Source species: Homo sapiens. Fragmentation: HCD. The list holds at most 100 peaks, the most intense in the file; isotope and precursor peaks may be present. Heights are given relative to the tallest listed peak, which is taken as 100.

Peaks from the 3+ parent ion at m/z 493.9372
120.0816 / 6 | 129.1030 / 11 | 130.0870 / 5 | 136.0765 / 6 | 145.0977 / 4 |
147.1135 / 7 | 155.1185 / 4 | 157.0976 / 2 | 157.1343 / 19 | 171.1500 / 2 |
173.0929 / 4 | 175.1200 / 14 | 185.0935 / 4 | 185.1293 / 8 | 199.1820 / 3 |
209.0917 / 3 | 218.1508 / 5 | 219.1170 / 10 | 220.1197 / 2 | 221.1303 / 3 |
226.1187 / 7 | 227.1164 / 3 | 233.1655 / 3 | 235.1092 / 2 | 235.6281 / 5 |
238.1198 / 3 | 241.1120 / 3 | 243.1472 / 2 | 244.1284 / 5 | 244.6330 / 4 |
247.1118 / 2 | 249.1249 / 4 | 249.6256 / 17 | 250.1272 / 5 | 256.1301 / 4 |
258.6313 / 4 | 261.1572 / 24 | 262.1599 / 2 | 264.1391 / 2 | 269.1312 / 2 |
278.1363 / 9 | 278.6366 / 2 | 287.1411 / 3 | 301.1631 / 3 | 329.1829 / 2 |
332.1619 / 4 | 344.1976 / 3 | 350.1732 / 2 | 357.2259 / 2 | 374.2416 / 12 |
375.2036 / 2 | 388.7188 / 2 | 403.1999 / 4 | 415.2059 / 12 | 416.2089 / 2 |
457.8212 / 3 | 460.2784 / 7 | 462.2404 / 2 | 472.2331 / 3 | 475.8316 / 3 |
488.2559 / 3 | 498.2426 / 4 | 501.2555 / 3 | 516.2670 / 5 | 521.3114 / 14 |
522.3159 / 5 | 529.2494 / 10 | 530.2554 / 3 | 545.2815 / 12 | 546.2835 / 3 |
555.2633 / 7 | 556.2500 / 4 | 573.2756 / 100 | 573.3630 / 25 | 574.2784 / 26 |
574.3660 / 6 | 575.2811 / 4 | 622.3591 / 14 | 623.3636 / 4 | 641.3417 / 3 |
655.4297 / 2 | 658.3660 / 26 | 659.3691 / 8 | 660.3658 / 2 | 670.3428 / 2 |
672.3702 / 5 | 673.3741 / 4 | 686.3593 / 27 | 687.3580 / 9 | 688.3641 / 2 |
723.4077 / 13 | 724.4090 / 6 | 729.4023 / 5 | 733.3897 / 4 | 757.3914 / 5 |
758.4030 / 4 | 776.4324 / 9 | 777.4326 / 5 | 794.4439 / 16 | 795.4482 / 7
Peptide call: RSGNTGIATTFINK
P(correct): 99%
Mods: none
Elemental formula: C63H106N20O21
Mass error: +3.8 ppm
Cleavages seen: 11 of 13
Protein match: Probable ATP-dependent RNA helicase DDX41 (DDX41, Q9UJV9)
Position in protein: 525-538
Species: Homo sapiens
Order not shown by the fragments: R1-G3
Fragment matches:
mz,ion
120.0816,immonium F
129.1030,y1-H2O
130.0870,y1-NH3
145.0977,AT-CO internal
147.1135,y1
157.1343,IA-CO internal
173.0929,AT internal
185.1293,IA internal
221.1303,TF-CO internal
227.1164,b2-NH3
243.1472,y2-H2O
244.1284,y2-NH3
249.1249,TF internal
249.6256,b5-H2O++
250.1272,b5-H2O++ 13C
258.6313,b5++
261.1572,y2
262.1599,y2 13C
278.1363,b6-H2O++
278.6366,b6-H2O++ 13C
287.1411,b6++
301.1631,b3
332.1619,TTF-H2O internal
350.1732,TTF internal
374.2416,y3
375.2036,FIN internal
388.7188,y7-H2O++
415.2059,b4
416.2089,b4 13C
498.2426,b5-H2O
521.3114,y4
522.3159,y4 13C
545.2815,a6
546.2835,a6 13C
555.2633,b6-H2O
556.2500,b6-NH3
573.2756,b6
574.2784,b6 13C
575.2811,b6 13C2
622.3591,y5
623.3636,y5 13C
658.3660,a7
659.3691,a7 13C
686.3593,b7
687.3580,b7 13C
688.3641,b7 13C2
723.4077,y6
724.4090,y6 13C
729.4023,a8
757.3914,b8
776.4324,y7-H2O
777.4326,y7-H2O 13C
794.4439,y7
795.4482,y7 13C